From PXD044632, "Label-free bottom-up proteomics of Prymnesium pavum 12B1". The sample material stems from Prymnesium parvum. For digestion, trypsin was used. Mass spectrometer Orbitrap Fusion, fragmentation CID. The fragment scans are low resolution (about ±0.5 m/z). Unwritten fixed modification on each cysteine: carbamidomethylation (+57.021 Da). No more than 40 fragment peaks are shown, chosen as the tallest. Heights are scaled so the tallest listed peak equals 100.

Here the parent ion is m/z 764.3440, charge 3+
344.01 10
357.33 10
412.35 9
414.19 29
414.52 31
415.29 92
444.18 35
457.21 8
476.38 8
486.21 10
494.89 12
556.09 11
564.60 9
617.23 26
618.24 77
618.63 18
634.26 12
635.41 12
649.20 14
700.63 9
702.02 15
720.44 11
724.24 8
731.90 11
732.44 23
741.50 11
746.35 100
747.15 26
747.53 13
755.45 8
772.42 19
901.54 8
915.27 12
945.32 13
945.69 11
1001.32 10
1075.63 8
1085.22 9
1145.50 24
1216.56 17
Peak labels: 357.33 (b3), 444.18 (y4), 494.89 (y9^2), 649.20 (b18^3), 755.45 (y7-17), 772.42 (y7), 901.54 (y8), 945.32 (b8), 1075.63 (y10), 1145.50 (b10), 1216.56 (b11)
Likeliest peptide: REATEDNEAEASSEEAKPAEK (90%)
Mods: none
Molecular formula: C91H147N27O42
Calculated mass: 2290.0197 Da
Precursor mass error: -4.2 ppm
Intensity explained: 21%
Protein match: Membrane insertase YidC/Oxa/ALB C-terminal domain-containing protein (AB1Y20_006672, A0AB34IZI5)
Location: 363-383
Observed mass: 2290.010 Da
Residues whose order the peaks leave open: R1-A3, T4-E8, A9-E10, E15-K17, A19-K21